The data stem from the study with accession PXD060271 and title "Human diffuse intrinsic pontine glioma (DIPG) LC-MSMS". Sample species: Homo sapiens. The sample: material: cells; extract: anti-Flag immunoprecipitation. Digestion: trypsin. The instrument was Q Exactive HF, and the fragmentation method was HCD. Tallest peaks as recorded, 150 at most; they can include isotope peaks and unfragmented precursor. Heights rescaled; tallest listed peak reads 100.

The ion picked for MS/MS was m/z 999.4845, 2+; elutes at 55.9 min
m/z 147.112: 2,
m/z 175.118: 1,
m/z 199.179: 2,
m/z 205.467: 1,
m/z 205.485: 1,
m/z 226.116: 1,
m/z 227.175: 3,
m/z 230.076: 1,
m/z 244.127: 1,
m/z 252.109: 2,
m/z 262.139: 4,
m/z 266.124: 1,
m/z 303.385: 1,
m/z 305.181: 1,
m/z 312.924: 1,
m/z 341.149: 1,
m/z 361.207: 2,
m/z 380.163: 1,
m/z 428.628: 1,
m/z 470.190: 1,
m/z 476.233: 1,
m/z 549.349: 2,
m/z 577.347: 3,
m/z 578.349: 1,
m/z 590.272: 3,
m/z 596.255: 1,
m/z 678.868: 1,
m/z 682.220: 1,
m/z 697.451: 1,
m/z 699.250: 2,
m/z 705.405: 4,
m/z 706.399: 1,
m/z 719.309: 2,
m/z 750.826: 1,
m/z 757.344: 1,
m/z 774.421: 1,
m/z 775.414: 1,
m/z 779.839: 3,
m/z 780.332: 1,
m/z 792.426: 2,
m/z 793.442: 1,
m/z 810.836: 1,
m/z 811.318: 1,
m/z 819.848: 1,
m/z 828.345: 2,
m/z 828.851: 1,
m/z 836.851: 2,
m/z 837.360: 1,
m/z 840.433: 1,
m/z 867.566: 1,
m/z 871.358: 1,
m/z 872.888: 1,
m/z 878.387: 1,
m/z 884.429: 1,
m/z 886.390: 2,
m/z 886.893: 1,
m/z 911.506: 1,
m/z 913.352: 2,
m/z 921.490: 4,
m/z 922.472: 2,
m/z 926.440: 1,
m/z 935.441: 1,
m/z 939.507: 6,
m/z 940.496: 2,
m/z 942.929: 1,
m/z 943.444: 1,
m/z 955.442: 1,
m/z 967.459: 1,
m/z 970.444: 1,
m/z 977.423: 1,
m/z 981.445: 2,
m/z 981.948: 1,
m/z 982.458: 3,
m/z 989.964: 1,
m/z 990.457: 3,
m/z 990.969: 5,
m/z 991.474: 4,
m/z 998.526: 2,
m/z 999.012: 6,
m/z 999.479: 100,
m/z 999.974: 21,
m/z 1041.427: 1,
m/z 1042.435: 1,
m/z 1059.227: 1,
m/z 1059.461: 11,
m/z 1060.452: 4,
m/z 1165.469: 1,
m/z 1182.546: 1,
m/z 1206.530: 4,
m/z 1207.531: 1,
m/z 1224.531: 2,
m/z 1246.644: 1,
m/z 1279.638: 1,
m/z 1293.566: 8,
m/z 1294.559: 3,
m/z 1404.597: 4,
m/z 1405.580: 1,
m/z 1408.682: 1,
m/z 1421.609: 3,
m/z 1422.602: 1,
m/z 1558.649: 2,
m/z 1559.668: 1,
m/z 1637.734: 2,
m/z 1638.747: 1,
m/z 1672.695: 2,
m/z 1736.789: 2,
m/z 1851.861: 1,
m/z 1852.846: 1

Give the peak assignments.
147.112 y1 +K, 262.139 y2 +D, 361.207 y3 +V, 476.233 y4 +D, 590.272 y5 +N, 719.309 y6 +E, 1059.461 y9 +PNE, 1206.530 y10 +F, 1293.566 y11 +S, 1421.609 y12 +Q, 1558.649 y13 +H, 779.839 y13++, 1672.695 y14 +N, 836.851 y14++, 886.390 y15++ +V, 942.929 y16++ +L, 227.175 b2 +IL, 577.347 b5 +VNH, 705.405 b6 +Q, 792.426 b7 +S, 939.507 b8 +F, 1279.638 b11 +PNE, 1408.682 b12 +E, 1637.734 b14 +ND, 1736.789 b15 +V, 1851.861 b16 +D, 926.440 b16++, 244.127 y2-H2O, 1041.427 y9-H2O, 1042.435 y9-NH3, 1404.597 y12-NH3, 828.345 y14-NH3++, 774.421 b7-H2O, 775.414 b7-NH3, 921.490 b8-H2O, 922.472 b8-NH3, 199.179 a2, 549.349 a5, 911.506 a8, 990.457 precursor-H2O++, 990.969 precursor-NH3++, 999.479 precursor++, 230.076 internal ND, 252.109 internal NH, 266.124 internal HQ, 699.250 internal PNEEND, 578.349 b5 M+1, 828.851 y14-NH3++ M+1, 837.360 y14++ M+1, 886.893 y15++ M+1, 991.474 precursor-NH3++ M+1, 999.974 precursor++ M+1, 1207.531 y10 M+1, 1294.559 y11 M+1, 1422.602 y12 M+1, 1638.747 b14 M+1

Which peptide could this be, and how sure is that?
ILVNHQSFPNEENDVDK (confidence 99%)